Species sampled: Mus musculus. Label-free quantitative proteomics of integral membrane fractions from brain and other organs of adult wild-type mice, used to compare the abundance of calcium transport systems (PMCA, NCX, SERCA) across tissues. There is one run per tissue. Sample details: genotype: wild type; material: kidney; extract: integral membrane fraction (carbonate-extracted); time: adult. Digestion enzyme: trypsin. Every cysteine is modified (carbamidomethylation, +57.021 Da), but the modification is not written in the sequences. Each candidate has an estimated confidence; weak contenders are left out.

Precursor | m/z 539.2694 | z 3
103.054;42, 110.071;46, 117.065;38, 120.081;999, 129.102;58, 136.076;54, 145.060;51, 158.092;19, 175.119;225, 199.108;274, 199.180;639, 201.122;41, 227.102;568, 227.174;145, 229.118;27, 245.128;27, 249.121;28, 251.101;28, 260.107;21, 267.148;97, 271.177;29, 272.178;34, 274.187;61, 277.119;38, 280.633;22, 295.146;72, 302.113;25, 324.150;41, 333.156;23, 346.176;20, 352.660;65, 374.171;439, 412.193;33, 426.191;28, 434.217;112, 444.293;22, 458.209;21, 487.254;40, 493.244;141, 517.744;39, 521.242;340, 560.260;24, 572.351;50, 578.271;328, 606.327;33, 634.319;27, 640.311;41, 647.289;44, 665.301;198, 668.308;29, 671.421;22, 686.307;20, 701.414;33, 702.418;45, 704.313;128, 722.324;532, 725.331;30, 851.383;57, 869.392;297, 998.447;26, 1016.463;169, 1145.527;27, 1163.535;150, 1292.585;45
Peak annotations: int(GS-CO) = 117.065 | immonium F = 120.081 | int(GS) = 145.060 | y1-NH3 = 158.092 | y1 = 175.119 | int(PE-CO) = 199.108 | a2 = 199.180 | int(PE) = 227.102 | b2 = 227.174 | int(EF-CO) = 249.121 | int(CV) = 260.107 | int(FF-CO) = 267.148 | y2 = 274.187 | int(EF) = 277.119 | y5-H2O 2+ = 280.633 | int(FF) = 295.146 | y6-H2O 2+ = 324.150 | y6 2+ = 333.156 | y7-H2O 2+ = 352.660 | int(PEF) = 374.171 | y8-H2O 2+ = 426.191 | y3 = 434.217 | int(IPEF) = 487.254 | y4 = 521.242 | y5-H2O = 560.260 | y5 = 578.271 | y6-H2O = 647.289 | y6 = 665.301 | int(PEFFF) = 668.308 | y12-H2O 2+ = 686.307 | y7-H2O = 704.313 | y7 = 722.324 | int(PEFFFG) = 725.331 | y8-H2O = 851.383 | y8 = 869.392 | y9-H2O = 998.447 | y9 = 1016.463 | y10-H2O = 1145.527 | y10 = 1163.535 | y11 = 1292.585
Candidate peptides:
#1 LIPEFFFGSGSCVR	0.99
PTMs: only the fixed ones
Bond coverage: 12 of 13
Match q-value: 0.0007
Protein: Sodium/glucose cotransporter 2 (Slc5a2, Q923I7)
Residues: 498-511
Species: Mus musculus
Neutral mass: 1614.786 Da
Order taken from the database: none